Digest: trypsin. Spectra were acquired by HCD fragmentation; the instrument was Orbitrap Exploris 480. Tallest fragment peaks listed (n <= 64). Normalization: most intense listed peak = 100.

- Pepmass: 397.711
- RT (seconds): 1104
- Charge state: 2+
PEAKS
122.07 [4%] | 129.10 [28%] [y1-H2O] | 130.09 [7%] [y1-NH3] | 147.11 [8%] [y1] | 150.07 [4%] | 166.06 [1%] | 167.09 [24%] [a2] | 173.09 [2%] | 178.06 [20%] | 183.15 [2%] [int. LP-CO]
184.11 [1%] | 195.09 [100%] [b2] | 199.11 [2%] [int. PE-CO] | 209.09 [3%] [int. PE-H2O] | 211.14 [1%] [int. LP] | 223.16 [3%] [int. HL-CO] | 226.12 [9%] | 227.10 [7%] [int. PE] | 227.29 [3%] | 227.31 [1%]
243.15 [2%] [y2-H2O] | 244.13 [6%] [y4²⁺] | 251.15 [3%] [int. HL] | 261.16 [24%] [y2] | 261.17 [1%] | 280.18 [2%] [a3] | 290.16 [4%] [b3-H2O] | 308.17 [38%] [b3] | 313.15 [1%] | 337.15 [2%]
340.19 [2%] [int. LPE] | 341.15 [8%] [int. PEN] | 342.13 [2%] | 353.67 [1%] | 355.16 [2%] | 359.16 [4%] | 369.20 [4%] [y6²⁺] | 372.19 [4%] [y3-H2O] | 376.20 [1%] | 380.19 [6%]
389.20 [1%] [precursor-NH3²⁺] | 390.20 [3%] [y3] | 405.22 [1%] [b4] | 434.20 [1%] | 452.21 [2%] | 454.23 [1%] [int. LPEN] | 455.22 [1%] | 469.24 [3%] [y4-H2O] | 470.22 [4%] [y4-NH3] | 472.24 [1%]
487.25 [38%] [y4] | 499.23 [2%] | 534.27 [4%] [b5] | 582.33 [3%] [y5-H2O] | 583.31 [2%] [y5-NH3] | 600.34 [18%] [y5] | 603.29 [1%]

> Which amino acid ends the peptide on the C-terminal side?
The residue is lysine (K).

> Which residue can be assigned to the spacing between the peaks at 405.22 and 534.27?
That is a gap of 129.05, so it matches glutamate (E) (residue mass 129.04).

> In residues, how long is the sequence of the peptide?
A total of 7 residues.

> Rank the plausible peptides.
- GHLPENK: 99%

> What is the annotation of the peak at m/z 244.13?
m/z 244.13 corresponds to y4²⁺, i.e. the last 4 residues (PENK), charge 2+.